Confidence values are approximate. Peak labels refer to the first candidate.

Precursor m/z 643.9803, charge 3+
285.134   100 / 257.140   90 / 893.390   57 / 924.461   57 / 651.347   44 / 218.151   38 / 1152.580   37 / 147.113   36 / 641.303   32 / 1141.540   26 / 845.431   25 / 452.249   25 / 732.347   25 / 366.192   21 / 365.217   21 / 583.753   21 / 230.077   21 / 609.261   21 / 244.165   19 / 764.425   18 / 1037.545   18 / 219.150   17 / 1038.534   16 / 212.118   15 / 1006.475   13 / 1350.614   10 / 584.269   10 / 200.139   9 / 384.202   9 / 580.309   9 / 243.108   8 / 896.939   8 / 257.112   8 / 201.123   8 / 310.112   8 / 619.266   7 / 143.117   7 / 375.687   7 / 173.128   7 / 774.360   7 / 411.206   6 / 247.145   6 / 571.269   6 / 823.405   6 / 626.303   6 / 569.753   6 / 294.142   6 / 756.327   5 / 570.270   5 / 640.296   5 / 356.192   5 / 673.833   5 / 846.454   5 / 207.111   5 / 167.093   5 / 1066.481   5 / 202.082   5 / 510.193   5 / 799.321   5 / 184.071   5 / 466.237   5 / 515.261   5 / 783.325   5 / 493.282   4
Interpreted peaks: y1 (147.113); y2 (218.151); y3 (365.217); y4 (452.249); y5 (580.309); y6 (651.347); y7 (764.425); y8 (924.461); y9 (1037.545); y10 (1152.580); y12^2 (673.833); y15^2 (823.405); y16^2 (896.939); b2 (285.134); b3 (384.202); b6 (641.303); b8 (893.390); b9 (1006.475); b10^2 (583.753); b11^2 (640.296); b12 (1350.614); y2-H2O (200.139); y2-NH3 (201.123); b3-H2O (366.192); b14-H2O^2 (774.360); a2 (257.140); int FV-CO (219.150); int FV (247.145)
Peptide: HFVAEGHDLC[Carbamidomethyl]LAQSFAK
Reliability: 0.99
Other candidates: n/a
Mods: carbamidomethylation on C10
Molecular formula: C86H128N24O25S
Precursor mass error: -0.6 ppm
Intensity explained: 69%
Bond coverage: 15 of 16
Residues the ladder does not order: A4-E5

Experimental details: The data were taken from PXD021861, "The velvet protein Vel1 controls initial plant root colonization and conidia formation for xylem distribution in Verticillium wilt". Organism(s): Verticillium dahliae JR2. Sample details: strain: JR2; material: mycelium; medium: potato dextrose medium; time: 72 h growth; extract: GFP-Trap affinity pull-down. enzyme=trypsin. Tandem mass spectra were obtained on Q Exactive HF. Where isotope peaks gave a fragment's charge, it was converted to its singly charged m/z.